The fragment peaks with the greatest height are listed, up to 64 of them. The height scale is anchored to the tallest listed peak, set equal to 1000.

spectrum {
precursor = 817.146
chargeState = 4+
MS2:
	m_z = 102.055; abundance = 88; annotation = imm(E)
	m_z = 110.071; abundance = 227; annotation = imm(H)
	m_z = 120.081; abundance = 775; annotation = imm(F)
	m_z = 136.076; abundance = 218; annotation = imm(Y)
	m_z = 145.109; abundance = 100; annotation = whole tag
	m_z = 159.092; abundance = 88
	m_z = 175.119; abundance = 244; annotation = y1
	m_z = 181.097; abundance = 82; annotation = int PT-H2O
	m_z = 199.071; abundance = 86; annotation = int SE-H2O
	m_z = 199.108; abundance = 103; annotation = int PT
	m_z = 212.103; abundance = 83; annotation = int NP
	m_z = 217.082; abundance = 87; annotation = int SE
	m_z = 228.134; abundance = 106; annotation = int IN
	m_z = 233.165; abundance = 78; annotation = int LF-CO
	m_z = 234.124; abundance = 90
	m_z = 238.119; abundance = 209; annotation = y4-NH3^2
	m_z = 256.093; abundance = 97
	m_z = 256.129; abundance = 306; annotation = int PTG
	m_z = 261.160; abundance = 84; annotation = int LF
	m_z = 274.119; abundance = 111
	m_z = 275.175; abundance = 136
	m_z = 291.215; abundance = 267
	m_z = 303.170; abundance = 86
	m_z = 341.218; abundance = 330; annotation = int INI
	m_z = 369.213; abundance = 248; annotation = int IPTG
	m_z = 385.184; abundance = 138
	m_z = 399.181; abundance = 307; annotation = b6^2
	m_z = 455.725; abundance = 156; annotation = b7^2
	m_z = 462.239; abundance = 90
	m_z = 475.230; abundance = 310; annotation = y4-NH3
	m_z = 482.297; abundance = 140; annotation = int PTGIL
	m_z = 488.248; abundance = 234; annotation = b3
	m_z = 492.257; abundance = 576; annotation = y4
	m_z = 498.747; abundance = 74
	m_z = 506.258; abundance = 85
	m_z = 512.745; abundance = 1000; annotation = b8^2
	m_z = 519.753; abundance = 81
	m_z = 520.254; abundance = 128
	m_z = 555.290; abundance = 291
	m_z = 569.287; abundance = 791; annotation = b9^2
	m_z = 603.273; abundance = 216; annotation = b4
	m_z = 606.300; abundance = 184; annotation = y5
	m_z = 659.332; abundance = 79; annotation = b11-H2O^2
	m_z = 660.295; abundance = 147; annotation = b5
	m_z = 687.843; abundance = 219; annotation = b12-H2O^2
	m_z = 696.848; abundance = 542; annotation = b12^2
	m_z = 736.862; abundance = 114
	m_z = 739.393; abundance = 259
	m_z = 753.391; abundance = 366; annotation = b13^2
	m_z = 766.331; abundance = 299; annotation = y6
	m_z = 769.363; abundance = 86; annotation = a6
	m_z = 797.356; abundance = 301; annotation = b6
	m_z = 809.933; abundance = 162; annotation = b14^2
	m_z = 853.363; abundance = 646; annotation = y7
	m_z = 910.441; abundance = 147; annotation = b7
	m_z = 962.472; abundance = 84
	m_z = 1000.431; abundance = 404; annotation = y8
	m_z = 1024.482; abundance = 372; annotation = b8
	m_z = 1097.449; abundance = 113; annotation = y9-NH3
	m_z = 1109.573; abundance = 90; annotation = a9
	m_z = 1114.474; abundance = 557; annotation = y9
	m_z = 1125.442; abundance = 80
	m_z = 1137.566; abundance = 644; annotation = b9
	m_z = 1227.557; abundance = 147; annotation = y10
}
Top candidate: [iTRAQ4plex]-DLDN[Deamidated]GHINIPTGILFGSEINFSC[Carbamidomethyl]NPGYR [very strong, 99%]
Molecular formula: C141[13C]3H217N38[15N]O46S | Calculated mass: 3264.5632 Da | Bond coverage: 18 of 27 | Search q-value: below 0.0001 | Order not fixed by the main ion series: D1-D3, P10-G12, F15-E18, P25-Y27

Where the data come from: This sample is of Mus musculus origin. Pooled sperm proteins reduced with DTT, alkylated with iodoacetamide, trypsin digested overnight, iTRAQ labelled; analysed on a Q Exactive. Sample details: material: sperm; itraq mix: Cmtm4 knockout and wild type. The protease used was trypsin. Recorded on Q Exactive.